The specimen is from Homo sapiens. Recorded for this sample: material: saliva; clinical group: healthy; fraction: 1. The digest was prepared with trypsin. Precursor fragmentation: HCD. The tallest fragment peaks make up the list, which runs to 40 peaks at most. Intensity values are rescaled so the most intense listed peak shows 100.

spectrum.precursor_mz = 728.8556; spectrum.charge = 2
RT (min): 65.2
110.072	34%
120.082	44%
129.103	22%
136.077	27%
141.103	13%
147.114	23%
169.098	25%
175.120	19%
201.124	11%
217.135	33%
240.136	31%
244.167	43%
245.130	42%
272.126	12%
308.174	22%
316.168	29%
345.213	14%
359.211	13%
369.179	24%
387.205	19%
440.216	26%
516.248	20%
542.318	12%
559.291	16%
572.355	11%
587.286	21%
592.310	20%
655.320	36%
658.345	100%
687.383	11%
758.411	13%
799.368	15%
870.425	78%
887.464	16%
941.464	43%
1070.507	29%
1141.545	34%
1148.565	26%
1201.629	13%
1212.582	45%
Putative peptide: FPAAQ[Deamidated]APDPSETPK (0.99)
PTMs: deamidation on Q5 | Elemental formula: C65H97N15O23 | Mass error: +5.8 ppm | Explained intensity: 78% | Cleavages seen: 10 of 13 | Protein's organism: Homo sapiens | Order not fixed by the main ion series: P7-D8, P9-E11
Marked peaks:
110.072	34% ?
120.082	44% F immonium
129.103	22% y1-H2O
136.077	27% ?
141.103	13% int. PA-CO
147.114	23% y1
169.098	25% int. PA
175.120	19% ?
201.124	11% ?
217.135	33% a2
240.136	31% int. PAA
244.167	43% y2
245.130	42% b2
272.126	12% int. AAQ[Deamidated]
308.174	22% ?
316.168	29% b3
345.213	14% y3
359.211	13% a4
369.179	24% int. PAAQ[Deamidated]
387.205	19% b4
440.216	26% int. PAAQ[Deamidated]A
516.248	20% b5
542.318	12% ?
559.291	16% a6
572.355	11% ?
587.286	21% b6
592.310	20% ?
655.320	36% y13 2+
658.345	100% y6
687.383	11% ?
758.411	13% ?
799.368	15% b8
870.425	78% y8
887.464	16% ?
941.464	43% y9
1070.507	29% y10
1141.545	34% y11
1148.565	26% ?
1201.629	13% ?
1212.582	45% y12